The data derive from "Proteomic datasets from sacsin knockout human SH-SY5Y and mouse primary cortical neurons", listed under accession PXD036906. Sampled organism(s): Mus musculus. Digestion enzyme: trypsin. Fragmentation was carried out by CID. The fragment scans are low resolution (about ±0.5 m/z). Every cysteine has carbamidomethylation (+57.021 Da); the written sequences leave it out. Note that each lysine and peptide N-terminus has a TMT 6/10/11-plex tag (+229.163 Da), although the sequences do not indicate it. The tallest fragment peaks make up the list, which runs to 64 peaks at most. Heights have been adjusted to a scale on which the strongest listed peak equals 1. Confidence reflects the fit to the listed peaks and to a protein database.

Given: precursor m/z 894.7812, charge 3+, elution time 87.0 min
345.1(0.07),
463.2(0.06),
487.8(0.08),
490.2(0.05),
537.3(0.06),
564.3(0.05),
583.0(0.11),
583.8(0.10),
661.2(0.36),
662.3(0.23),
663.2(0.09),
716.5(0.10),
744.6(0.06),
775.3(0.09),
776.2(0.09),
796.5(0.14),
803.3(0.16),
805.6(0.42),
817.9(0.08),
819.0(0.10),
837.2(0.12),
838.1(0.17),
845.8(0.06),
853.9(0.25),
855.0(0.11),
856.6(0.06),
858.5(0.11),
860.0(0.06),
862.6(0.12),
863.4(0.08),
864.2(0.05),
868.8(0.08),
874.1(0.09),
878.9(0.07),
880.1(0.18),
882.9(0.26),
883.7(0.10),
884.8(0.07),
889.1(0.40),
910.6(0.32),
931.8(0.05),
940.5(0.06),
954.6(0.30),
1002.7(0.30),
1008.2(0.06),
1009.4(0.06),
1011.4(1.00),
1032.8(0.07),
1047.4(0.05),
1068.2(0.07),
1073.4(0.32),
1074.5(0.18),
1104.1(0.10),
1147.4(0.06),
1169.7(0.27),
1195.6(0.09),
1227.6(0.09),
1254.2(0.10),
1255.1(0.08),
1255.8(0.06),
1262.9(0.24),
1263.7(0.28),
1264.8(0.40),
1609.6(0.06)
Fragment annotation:
y4 490.2
y14 1609.6
y14++ 805.6
y16++ +GV 883.7
b8++ 487.8
b9 +V 1073.4
b20++ 1147.4
y14-H2O++ 796.5
y15-H2O++ 845.8
a5 775.3
y7 or b5 803.3
precursor-H2O+++ 889.1
b9 isotope 1074.5
Candidates:
- LSYPLGGGVPFEEGSCSPETLTR | 0.90
Elemental formula: C115[13C]4H185N28[15N]O39S | Theoretical neutral mass: 2681.3210 Da | Backbone bonds with an ion: 5 of 22 | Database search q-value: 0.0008 | Protein match: WD repeat-containing protein 81 (Wdr81, Q5ND34) | Position in protein: 113-135 | Organism: Mus musculus | Order not fixed by the main ion series: L1-G7, P10-E19, L21-R23